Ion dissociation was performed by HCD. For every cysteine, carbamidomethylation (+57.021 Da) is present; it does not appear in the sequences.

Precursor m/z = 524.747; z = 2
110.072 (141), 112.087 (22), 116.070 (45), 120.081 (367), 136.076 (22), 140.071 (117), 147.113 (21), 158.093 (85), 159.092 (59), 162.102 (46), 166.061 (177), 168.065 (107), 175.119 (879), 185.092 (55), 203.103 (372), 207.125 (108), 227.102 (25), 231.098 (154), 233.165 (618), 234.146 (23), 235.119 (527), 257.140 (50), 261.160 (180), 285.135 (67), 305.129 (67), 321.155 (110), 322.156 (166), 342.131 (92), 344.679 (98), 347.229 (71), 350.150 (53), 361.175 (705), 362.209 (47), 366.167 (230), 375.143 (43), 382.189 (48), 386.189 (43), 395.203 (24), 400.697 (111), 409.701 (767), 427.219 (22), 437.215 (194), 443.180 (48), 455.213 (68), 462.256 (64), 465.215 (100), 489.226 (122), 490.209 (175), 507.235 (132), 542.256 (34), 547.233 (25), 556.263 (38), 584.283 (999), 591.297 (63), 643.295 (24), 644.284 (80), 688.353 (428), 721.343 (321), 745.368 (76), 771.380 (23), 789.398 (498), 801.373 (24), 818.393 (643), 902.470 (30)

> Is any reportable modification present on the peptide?
No, there is none to report.

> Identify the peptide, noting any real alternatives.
{"TEPHFFDR": "high"}

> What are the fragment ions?
y1 = 175.119, y3 = 437.215, y4 = 584.283, y5 = 721.343, y5 2+ = 361.175, y6 = 818.393, y6 2+ = 409.701, b2 = 231.098, y1-NH3 = 158.093, y6-NH3 = 801.373, y6-H2O 2+ = 400.697, a2 = 203.103, PH-CO internal = 207.125, EP internal = 227.102, PH internal = 235.119, HF-CO internal = 257.140, HF internal = 285.135, PHF internal = 382.189, HFFD internal = 547.233, PHFFD internal = 644.284, imm H = 110.072, imm R-NH3 = 112.087, imm F = 120.081